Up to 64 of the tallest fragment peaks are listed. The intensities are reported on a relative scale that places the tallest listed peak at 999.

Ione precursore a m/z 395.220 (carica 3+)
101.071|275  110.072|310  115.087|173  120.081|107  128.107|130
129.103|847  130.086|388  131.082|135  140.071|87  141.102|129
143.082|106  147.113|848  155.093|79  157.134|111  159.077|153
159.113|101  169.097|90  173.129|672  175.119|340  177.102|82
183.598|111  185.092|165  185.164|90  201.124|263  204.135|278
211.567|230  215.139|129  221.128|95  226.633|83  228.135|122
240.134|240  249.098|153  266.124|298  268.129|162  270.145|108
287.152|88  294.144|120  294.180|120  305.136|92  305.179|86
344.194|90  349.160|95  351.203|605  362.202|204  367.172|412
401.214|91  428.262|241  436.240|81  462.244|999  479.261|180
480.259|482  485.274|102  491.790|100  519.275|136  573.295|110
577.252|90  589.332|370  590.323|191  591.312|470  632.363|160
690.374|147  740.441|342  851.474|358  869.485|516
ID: HQTLLGATGTGK, near certain, 99%
Modified residues: none; Formula: C50H86N16O17; Intensity explained: 46%; Cleavages seen: 8 of 11; Source protein: UvrABC system protein B (uvrB, P37954); Residues: 34-45; Measured neutral mass: 1182.638 Da; Order not fixed by the main ion series: H1-Q2, G6-T8
Fragment ions: 147.113 is y1 +K; 204.135 is y2 +G; 305.179 is y3 +T; 362.202 is y4 +G; 591.312 is y7 +GAT; 266.124 is b2 +HQ; 367.172 is b3 +T; 480.259 is b4 +L; 519.275 is b11(2+); 129.103 is y1-H2O; 130.086 is y1-NH3; 344.194 is y4-H2O; 573.295 is y7-H2O; 287.152 is y7-H2O(2+); 249.098 is b2-NH3; 349.160 is b3-H2O; 462.244 is b4-H2O; 632.363 is b6-H2O; 101.071 is imm. Q; 110.072 is imm. H

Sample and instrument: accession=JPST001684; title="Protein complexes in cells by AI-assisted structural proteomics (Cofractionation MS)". The specimen is from Bacillus subtilis subsp. subtilis str. 168. Enzyme used for proteolysis: trypsin. Note that the instrument was Q Exactive.